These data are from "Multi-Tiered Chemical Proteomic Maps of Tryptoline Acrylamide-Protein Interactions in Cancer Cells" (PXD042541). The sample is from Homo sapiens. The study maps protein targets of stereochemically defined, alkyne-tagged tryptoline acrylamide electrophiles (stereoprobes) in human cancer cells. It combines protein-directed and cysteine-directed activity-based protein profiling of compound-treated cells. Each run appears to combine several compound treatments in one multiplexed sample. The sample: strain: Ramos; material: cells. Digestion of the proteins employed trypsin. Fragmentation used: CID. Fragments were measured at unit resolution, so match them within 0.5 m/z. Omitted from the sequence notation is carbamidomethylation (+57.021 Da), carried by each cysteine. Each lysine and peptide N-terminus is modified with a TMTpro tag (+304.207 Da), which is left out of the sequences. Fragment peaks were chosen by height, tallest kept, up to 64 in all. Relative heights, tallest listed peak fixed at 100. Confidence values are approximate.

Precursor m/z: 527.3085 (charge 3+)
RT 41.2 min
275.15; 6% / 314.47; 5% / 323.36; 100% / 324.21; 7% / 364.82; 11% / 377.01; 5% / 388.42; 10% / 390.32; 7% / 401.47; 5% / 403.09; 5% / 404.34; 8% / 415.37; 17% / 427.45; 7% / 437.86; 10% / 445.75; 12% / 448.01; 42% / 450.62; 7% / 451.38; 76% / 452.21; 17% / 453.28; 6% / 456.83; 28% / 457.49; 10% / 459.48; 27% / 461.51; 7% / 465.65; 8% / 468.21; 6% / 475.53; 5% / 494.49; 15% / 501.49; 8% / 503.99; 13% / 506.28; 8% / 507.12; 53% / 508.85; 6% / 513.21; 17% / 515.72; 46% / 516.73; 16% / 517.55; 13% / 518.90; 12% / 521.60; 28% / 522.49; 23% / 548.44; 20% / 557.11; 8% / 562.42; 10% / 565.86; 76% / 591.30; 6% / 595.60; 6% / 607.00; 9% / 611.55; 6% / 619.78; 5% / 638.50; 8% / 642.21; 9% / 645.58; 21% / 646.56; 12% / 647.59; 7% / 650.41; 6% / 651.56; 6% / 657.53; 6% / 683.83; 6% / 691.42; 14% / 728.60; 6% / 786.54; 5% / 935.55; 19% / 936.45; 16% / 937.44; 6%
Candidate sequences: {"SEPVSMPPK": "95%"}
Modifications: only the fixed ones | Chemical formula: C58[13C]14H120N12[15N]4O20S | Calculated mass: 1578.8937 Da | Bonds covered: 3 of 8 | Organism: Homo sapiens | Precursor neutral mass: 1578.904 Da | Order not shown by the fragments: S1-M6
Peaks accounted for: 451.38 = y1 | 548.44 = y2 | 645.58 = y3 | 323.36 = y3++ | 935.55 = b6 | 459.48 = b6-H2O++ | 452.21 = y1 13C